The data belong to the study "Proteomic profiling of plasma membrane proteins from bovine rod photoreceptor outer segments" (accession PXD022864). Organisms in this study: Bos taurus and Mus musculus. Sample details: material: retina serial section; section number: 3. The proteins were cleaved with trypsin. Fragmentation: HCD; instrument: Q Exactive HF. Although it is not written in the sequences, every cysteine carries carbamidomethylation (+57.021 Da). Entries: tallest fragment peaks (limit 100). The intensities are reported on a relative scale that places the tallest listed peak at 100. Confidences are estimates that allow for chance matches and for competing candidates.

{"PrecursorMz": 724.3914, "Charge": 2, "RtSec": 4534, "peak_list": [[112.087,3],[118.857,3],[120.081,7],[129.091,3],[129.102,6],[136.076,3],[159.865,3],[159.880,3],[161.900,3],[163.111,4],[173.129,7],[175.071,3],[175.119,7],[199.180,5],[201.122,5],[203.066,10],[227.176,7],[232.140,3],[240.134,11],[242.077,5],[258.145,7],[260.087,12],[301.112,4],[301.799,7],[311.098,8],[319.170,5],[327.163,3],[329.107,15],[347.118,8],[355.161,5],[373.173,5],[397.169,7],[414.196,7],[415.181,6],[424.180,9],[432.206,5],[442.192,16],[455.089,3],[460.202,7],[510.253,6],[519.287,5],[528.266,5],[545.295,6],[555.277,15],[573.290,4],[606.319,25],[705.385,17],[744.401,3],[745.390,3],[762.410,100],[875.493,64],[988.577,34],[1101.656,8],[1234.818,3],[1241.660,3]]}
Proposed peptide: SDGSLLLGVSSLSGR
Posterior probability: 99%
PTMs: none; Formula: C60H106N18O23; Cleavages seen: 12 of 14; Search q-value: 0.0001; Organism: Mus musculus; Order not shown by the fragments: S1-D2, S11-L12
Peak labels:
112.087 immonium R-NH3
173.129 int. SL-CO
175.071 a(2)
175.119 y(1)
199.180 int. LL-CO
201.122 int. SL
203.066 b(2)
227.176 int. LL
232.140 y(2)
240.134 int. GSL-H2O
242.077 b(3)-H2O
258.145 int. GSL
260.087 b(3)
319.170 y(3)
329.107 b(4)-H2O
347.118 b(4)
373.173 int. DGSL
432.206 a(5)
442.192 b(5)-H2O
460.202 b(5)
519.287 y(5)
545.295 a(6)
555.277 b(6)-H2O
573.290 b(6)
606.319 y(6)
705.385 y(7)
744.401 y(8)-H2O
745.390 y(8)-NH3
762.410 y(8)
875.493 y(9)
988.577 y(10)
1101.656 y(11)